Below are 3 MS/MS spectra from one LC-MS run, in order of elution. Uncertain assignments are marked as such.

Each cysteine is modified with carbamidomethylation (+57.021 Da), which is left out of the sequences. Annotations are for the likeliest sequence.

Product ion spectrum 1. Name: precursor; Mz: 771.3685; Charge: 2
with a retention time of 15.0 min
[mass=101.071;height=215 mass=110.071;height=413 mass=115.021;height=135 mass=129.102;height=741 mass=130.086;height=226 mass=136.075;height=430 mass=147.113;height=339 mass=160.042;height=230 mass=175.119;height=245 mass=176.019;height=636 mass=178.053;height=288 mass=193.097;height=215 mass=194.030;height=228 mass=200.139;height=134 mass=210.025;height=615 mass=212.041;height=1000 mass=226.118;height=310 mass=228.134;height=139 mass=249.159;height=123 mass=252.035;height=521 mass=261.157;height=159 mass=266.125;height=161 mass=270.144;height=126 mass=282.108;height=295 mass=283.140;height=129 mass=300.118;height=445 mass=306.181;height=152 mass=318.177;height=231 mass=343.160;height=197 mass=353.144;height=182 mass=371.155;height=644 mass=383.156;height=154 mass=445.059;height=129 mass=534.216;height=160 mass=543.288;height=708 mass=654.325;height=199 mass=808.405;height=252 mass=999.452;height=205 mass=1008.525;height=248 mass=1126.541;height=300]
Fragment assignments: y1 +K 147.11, y2 +N 261.16, y3 +G 318.18, y5 +PQ 543.29, y7 +HQ 808.41, y9 +SL 1008.53, b3 +[Gln->pyro-Glu]-QST 300.12, b4 +A 371.16, b5 +Y 534.22, b9 999.45, y1-H2O 129.10, y1-NH3 130.09, y6-NH3 654.33, b3-H2O 282.11, b4-H2O 353.14, a4 343.16, QP internal 226.12, HQ internal 266.13, PQG internal 283.14, immonium Q 101.07, immonium H 110.07, immonium Y 136.08
Peptide matches:
#1 [Gln->pyro-Glu]-QSTAYSLHQPQGNK (confidence 0.99)
Matched intensity: 56%
Backbone bonds with an ion: 8 of 13

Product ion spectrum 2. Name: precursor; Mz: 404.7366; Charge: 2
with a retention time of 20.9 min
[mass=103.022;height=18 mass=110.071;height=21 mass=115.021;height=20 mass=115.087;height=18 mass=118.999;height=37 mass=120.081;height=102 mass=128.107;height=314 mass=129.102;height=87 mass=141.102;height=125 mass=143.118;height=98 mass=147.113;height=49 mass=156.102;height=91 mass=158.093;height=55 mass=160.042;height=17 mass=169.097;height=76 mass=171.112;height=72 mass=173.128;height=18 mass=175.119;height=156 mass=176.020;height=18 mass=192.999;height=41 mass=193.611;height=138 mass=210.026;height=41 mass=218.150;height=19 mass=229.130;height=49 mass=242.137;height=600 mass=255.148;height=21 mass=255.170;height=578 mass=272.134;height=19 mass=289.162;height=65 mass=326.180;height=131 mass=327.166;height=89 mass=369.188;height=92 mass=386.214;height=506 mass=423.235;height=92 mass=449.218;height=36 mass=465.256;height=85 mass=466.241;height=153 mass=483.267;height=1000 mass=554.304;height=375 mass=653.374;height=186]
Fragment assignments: y1 +R 175.12, y3 +GG 289.16, y4 +P 386.21, y4^2+ 193.61, y5 +P 483.27, y5^2+ 242.14, y6 +A 554.30, y7 +V 653.37, b1 +[Acetyl]-I 156.10, b2 +V 255.17, y1-NH3 158.09, y3-NH3 272.13, y4-NH3 369.19, y5-NH3 466.24, a1 128.11, AP-CO internal 141.10, VA-CO internal 143.12, AP internal 169.10, VA internal 171.11
Peptide matches:
#1 [Acetyl]-IVAPPGGR (confidence 0.99)
Matched intensity: 82%
Backbone bonds with an ion: 6 of 7

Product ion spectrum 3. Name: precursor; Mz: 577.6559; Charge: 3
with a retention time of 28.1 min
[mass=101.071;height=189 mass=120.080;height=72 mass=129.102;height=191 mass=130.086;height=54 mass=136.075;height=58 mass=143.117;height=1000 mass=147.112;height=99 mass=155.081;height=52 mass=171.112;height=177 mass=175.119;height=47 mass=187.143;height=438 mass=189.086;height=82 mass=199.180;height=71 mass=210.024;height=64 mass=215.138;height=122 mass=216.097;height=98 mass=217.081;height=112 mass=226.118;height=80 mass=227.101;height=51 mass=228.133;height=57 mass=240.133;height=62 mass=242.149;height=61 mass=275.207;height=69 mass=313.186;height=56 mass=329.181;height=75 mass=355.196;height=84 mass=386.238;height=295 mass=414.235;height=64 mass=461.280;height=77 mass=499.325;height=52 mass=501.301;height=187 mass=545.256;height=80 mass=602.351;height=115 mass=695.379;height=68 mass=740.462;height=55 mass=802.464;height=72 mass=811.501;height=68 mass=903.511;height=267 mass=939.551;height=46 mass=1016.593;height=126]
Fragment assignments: y1 +K 147.11, y2 +K 275.21, y4 +PE 501.30, y5 +T 602.35, y7 +TV 802.46, y8 +T 903.51, y9 +I 1016.59, b2 +GI 171.11, y1-H2O 129.10, y1-NH3 130.09, y3-H2O 386.24, y4-H2O^2+ 242.15, b3-H2O 240.13, a2 143.12, IT-CO internal 187.14, TN[Deamidated]-CO internal 189.09, IT internal 215.14, SQ internal 216.10, TN[Deamidated] internal 217.08, PE internal 227.10, ISQ internal 329.18, PEK internal 355.20, immonium Q 101.07
Peptide matches:
#1 GISQTN[Deamidated]LITTVTPEKK (confidence 0.65)
#2 GISQ[Deamidated]TNLITTVTPEKK (confidence 0.30)
Same sequence; the site is what is uncertain.

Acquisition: Sample origin: Homo sapiens. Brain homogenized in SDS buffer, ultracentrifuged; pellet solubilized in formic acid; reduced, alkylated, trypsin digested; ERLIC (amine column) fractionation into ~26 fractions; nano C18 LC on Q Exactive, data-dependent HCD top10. For digestion, trypsin was used. The technique used to fragment the peptides was HCD.